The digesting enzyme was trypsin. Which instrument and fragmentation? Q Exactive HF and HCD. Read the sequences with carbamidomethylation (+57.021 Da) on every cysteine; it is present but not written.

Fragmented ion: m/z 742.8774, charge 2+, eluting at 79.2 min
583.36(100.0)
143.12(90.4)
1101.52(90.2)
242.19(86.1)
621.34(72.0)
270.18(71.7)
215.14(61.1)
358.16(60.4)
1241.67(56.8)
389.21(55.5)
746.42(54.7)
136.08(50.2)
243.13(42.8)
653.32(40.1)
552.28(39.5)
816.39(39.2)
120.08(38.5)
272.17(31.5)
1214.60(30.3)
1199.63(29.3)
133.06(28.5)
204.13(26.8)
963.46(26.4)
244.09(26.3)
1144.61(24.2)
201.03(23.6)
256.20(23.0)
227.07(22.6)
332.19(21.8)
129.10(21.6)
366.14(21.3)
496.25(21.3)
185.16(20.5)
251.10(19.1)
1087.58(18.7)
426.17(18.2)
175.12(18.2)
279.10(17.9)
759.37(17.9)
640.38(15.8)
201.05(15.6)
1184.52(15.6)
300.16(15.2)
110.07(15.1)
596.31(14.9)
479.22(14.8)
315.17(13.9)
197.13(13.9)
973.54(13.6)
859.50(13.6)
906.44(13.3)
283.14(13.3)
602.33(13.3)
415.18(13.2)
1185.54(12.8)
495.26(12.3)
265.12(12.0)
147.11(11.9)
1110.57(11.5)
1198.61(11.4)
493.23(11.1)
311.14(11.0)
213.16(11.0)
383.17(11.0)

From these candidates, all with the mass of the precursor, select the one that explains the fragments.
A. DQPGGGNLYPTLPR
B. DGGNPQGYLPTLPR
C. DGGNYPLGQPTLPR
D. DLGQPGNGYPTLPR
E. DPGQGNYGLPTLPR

A
b and y ions with a match: 10 for A, 3 for B, 2 for C, 4 for D and 3 for E.

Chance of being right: 99%
Identified fragments:
* 136.08 = immonium Y
* 175.12 = y1
* 227.07 = b2-NH3
* 244.09 = b2
* 383.17 = int(PGGGN)
* 496.25 = int(PGGGNL)
* 583.36 = y5
* 621.34 = y12^2
* 746.42 = y6
* 859.50 = y7
* 973.54 = y8
* 1087.58 = y10
* 1144.61 = y11
* 1241.67 = y12